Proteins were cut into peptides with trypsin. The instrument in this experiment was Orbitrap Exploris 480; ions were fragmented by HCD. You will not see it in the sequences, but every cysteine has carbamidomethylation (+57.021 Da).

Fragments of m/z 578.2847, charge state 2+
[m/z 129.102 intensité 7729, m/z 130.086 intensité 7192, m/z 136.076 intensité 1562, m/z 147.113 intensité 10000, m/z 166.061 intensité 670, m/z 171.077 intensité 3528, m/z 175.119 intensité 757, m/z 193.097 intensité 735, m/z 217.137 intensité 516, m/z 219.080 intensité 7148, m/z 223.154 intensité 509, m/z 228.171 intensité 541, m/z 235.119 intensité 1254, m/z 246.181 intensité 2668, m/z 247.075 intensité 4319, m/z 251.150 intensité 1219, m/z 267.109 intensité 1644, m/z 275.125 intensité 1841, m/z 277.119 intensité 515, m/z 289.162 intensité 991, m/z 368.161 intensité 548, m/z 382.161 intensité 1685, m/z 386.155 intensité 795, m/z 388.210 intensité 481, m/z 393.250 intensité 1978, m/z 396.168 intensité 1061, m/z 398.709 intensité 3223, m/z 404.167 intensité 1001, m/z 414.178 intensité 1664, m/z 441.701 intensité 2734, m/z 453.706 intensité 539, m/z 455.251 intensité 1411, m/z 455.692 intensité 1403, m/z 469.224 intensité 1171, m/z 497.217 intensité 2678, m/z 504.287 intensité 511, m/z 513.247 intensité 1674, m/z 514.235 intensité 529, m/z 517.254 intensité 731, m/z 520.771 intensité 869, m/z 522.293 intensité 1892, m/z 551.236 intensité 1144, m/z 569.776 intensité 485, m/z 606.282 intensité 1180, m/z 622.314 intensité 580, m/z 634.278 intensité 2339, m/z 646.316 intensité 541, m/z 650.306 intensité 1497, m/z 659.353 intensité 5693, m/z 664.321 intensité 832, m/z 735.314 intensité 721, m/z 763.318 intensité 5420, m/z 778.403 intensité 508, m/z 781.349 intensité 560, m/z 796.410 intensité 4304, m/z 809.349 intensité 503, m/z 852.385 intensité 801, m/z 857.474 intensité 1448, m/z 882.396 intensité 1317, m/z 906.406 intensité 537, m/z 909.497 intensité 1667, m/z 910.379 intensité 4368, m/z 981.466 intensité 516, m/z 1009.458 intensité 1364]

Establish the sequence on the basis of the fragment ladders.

The precursor ion at m/z 578.2847 carries charge 2+, so its neutral mass is 1154.555 Da.

Reading the y ions from the C-terminus, with water plus a proton (19.018) as the start:
y1 147.113: +128.095 = K
y2 246.181: +99.068 = V
y3 393.250: +147.069 = F
y4 522.293: +129.043 = E
y5 659.353: +137.060 = H
y6 796.410: +137.057 = H
y7 909.497: +113.087 = L/I
Remainder from the last y ion to MH+: 246.07 = a gap that fits D + M (order open)

In the b series, reading runs from the N-terminus and begins at a proton (1.007):
b2 247.075: +246.068 = a gap that fits D + M (order open)
b4 497.217: +250.142 = a gap that fits H + L/I (order open)
b5 634.278: +137.061 = H
b6 763.318: +129.040 = E
b8 1009.458: +246.140 = a gap that fits F + V (order open)
MH+ less water exceeds the last b ion by 128.09, corresponding to K

These steps get as far as <246.068>LHHEFVK, leaving the gaps open. Any L could be I.

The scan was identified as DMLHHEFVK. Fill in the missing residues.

246.068 Da is DM, whose residues add up to 246.067.
The whole peptide comes to 1154.554 Da, against 1154.555 measured.

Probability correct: 0.99
Peak assignments:
129.10: y1-H2O
130.09: y1-NH3
147.11: y1
219.08: a2
223.15: int. LH-CO
228.17: y2-H2O
246.18: y2
247.08: b2
251.15: int. LH
267.11: int. HE
275.13: int. HH
277.12: int. EF
382.16: b6++
386.16: int. HHE-H2O
388.21: int. LHH
393.25: y3
396.17: int. HEF-H2O
398.71: y6++
404.17: int. HHE
414.18: int. HEF
455.25: y7++
469.22: a4
497.22: b4
504.29: y4-H2O
513.25: int. HEFV
517.25: int. LHHE
520.77: y8++
522.29: y4
551.24: int. HHEF
569.78: precursor-NH3++
606.28: a5
634.28: b5
659.35: y5
763.32: b6
778.40: y6-H2O
796.41: y6
909.50: y7
981.47: a8
1009.46: b8